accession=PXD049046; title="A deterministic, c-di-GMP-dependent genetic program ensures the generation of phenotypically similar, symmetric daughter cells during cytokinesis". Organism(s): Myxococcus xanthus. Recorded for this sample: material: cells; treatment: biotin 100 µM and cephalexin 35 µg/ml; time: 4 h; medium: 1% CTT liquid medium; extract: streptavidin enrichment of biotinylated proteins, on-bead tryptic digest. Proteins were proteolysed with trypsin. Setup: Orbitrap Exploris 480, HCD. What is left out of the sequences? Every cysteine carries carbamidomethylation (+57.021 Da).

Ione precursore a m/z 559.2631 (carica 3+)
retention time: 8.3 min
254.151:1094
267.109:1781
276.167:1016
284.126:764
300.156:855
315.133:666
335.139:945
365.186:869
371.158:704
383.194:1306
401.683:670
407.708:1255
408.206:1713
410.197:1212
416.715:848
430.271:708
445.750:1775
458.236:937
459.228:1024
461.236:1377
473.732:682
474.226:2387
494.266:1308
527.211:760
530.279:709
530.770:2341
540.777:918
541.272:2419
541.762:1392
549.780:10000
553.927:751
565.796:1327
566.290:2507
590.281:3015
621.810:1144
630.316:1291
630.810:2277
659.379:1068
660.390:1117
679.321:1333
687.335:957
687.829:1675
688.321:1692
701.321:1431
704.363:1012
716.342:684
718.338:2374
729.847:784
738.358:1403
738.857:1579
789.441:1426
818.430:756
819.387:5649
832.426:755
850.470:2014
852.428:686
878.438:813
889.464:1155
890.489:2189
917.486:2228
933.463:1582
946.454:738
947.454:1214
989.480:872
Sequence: EATNEALDQKN(+0.98)NEAK, more likely than not, 80%; else EATNEALDQKNN(+0.98)EAK, less likely, 20%
From protein: Elongation factor G 1 (fusA1, Q1D9P5)
Measured neutral mass: 1674.767 Da
Peak assignments, taking the likeliest candidate:
284.126	b3-H2O
300.156	internal ALD
315.133	internal NEA
407.708	y7-H2O²⁺
408.206	y7-NH3²⁺
416.715	y7²⁺
461.236	y4
474.226	y8²⁺
527.211	b5-H2O
530.770	y9²⁺
541.762	b10-H2O²⁺
566.290	y10²⁺
621.810	y11-H2O²⁺
630.810	y11²⁺
679.321	y12-NH3²⁺
687.335	y6-NH3
687.829	y12²⁺
704.363	y6
729.847	y13-NH3²⁺
738.358	y13²⁺
738.857	y13²⁺+i
832.426	y7
947.454	y8